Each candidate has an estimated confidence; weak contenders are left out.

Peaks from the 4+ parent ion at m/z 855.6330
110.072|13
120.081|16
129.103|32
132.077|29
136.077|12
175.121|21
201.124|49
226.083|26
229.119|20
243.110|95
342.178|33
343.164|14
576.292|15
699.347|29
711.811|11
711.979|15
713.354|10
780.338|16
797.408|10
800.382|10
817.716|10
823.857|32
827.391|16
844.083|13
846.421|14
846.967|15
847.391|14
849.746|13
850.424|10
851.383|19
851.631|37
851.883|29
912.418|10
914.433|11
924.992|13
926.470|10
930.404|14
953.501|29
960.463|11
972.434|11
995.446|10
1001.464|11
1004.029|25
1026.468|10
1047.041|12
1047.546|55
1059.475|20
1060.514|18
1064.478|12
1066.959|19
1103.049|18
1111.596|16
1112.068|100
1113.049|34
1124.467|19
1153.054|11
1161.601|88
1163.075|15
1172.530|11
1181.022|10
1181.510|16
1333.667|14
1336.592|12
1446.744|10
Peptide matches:
1. DLNYDKYFLDGSENVSHSEEYNSHNTWR, confident
Mass error: +7.8 ppm; Cleavages seen: 15 of 27; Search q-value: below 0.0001; Order taken from the database: D1-L2, Y4-Y7, G11-E13, N14-V15, S18-Y21, N25-W27
Assigned peaks: 201.124 [a2] | 851.631 [prec-NH3^4+ M+1] | 823.857 [y13^2+] | 851.883 [prec-NH3^4+ M+2] | 175.121 [y1] | 1059.475 [b8] | 229.119 [b2] | 1124.467 [y19^2+] | 1066.959 [y18^2+] | 851.383 [prec-NH3^4+] | 780.338 [y12^2+] | 120.081 [immonium F] | 576.292 [y4] | 930.404 [y15^2+] | 343.164 [b3] | 110.072 [immonium H] | 1064.478 [y26^3+] | 136.077 [immonium Y] | 914.433 [y7] | 711.811 [y11^2+] | 1026.468 [y25^3+] | 912.418 [b7] | 713.354 [y5] | 800.382 [y6] | 1181.022 [y20^2+]

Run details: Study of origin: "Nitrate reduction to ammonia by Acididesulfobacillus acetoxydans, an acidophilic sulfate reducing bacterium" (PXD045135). The sample derives from Acididesulfobacillus acetoxydans. Protease for the digest: trypsin. Data were collected with HCD fragmentation on Orbitrap Exploris 480.